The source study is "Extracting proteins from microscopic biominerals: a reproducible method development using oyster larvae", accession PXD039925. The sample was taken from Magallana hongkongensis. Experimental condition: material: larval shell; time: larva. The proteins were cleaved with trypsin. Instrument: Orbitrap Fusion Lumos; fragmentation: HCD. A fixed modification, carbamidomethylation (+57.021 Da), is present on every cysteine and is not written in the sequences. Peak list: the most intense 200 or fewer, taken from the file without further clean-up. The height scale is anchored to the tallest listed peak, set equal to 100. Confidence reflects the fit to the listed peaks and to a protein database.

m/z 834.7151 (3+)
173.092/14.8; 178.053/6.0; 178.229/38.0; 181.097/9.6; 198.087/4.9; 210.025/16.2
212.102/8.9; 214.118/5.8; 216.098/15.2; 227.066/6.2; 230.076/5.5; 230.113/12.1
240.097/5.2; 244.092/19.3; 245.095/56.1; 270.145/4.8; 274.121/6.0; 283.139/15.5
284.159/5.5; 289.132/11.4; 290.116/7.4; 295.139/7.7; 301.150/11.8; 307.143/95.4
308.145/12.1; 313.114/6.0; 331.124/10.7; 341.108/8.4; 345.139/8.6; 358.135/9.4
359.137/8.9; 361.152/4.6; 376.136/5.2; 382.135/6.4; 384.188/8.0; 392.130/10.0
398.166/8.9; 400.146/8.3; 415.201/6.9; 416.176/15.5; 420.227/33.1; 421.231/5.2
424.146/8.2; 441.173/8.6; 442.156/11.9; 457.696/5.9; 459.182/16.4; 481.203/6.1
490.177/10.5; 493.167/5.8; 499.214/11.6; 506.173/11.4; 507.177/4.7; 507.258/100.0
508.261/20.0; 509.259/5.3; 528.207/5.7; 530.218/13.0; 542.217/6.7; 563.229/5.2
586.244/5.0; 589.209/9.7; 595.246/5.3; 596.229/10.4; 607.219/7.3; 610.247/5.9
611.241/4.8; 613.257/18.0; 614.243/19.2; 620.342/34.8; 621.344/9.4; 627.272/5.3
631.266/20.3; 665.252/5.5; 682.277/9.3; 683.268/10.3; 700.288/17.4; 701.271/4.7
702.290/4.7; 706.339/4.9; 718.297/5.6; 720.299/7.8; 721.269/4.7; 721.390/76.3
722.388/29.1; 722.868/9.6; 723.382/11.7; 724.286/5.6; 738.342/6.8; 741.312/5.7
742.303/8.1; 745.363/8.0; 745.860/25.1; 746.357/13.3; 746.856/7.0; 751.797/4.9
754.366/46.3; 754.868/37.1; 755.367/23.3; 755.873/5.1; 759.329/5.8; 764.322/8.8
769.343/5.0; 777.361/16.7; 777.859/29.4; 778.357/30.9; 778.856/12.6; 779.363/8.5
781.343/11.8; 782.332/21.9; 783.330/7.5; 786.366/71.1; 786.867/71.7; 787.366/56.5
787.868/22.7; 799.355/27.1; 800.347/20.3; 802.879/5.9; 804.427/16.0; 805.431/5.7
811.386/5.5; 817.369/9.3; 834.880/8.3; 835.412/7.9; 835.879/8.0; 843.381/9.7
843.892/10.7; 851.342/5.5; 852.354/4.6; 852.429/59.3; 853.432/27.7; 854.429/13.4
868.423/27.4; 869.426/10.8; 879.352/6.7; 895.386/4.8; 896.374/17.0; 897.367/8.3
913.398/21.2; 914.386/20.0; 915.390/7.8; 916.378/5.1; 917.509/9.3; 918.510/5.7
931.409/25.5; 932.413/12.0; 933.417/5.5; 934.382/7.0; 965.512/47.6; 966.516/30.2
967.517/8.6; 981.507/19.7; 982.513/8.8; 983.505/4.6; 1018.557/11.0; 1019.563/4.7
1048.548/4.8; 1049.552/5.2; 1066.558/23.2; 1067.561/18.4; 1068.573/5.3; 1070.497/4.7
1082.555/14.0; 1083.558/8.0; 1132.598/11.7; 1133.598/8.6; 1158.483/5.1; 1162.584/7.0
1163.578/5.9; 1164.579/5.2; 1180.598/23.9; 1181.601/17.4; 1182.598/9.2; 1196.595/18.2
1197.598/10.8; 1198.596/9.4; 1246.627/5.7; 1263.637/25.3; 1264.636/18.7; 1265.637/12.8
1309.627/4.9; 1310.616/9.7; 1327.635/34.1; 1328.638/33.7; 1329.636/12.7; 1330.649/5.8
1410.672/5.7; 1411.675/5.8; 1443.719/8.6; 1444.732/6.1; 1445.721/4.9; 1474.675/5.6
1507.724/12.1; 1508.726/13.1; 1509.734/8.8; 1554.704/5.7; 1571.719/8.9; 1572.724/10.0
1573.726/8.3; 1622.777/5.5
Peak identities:
307.143: y2
420.227: y3
507.258: y4
620.342: y5
721.390: y6
852.429: y7
965.512: y8
1066.558: y9
1180.598: y10
1327.635: y11
1474.675: y12
1571.719: y13
786.366: y13++
843.381: y14++
173.092: b2
301.150: b3
416.176: b4
530.218: b5
631.266: b6
718.297: b7
817.369: b8
931.409: b9
289.132: y2-H2O
290.116: y2-NH3
1048.548: y9-H2O
1162.584: y10-H2O
1263.637: y11-CH4SO
1309.627: y11-H2O
1310.616: y11-NH3
1410.672: y12-CH4SO
1507.724: y13-CH4SO
1554.704: y13-NH3
754.366: y13-CH4SO++
777.361: y13-H2O++
777.859: y13-NH3++
811.386: y14-CH4SO++
283.139: b3-H2O
398.166: b4-H2O
613.257: b6-H2O
614.243: b6-NH3
700.288: b7-H2O
701.271: b7-NH3
799.355: b8-H2O
800.347: b8-NH3
913.398: b9-H2O
914.386: b9-NH3
198.087: internal NT-H2O
212.102: internal NP
214.118: internal VN
216.098: internal NT
230.076: internal DN
230.113: internal TQ
244.092: internal QD
245.095: internal PM(ox)
274.121: internal LC
313.114: internal DNT-H2O
331.124: internal DNT
345.139: internal TQD
358.135: internal QDN
359.137: internal NPM(ox)
361.152: internal SLC
392.130: internal PM(ox)M(ox)
459.182: internal TQDN
506.173: internal NPM(ox)M(ox)
607.219: internal PM(ox)M(ox)NT
720.299: internal PM(ox)M(ox)NTL
308.145: y2 iso1
421.231: y3 iso1
507.177: internal NPM(ox)M(ox) iso1
508.261: y4 iso1
621.344: y5 iso1
722.388: y6 iso1
754.868: y13-CH4SO++ iso1
755.367: y13-CH4SO++ iso2
755.873: y13-CH4SO++ iso3
778.357: y13-NH3++ iso1
778.856: y13-NH3++ iso2
779.363: y13-NH3++ iso3
786.867: y13++ iso1
787.366: y13++ iso2
787.868: y13++ iso3
853.432: y7 iso1
854.429: y7 iso2
915.390: b9-NH3 iso1
932.413: b9 iso1
933.417: b9 iso2
966.516: y8 iso1
967.517: y8 iso2
1049.552: y9-H2O iso1
1067.561: y9 iso1
1068.573: y9 iso2
1163.578: y10-H2O iso1
1164.579: y10-H2O iso2
1181.601: y10 iso1
1182.598: y10 iso2
1264.636: y11-CH4SO iso1
1265.637: y11-CH4SO iso2
1328.638: y11 iso1
1329.636: y11 iso2
1330.649: y11 iso3
1411.675: y12-CH4SO iso1
1508.726: y13-CH4SO iso1
1509.734: y13-CH4SO iso2
1572.724: y13 iso1
1573.726: y13 iso2
Match: ATQDNTSVNPM(ox)M(ox)NTLMTLSLCK (confidence 0.85); else ATQDNTSVNPM(ox)MNTLM(ox)TLSLCK (confidence 0.15)
The site of the modification is ambiguous.
Modifications: oxidation on M11 and oxidation on M12
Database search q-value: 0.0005
Observed mass: 2501.123 Da
Stretches of unproven order: A1-T2, C21-K22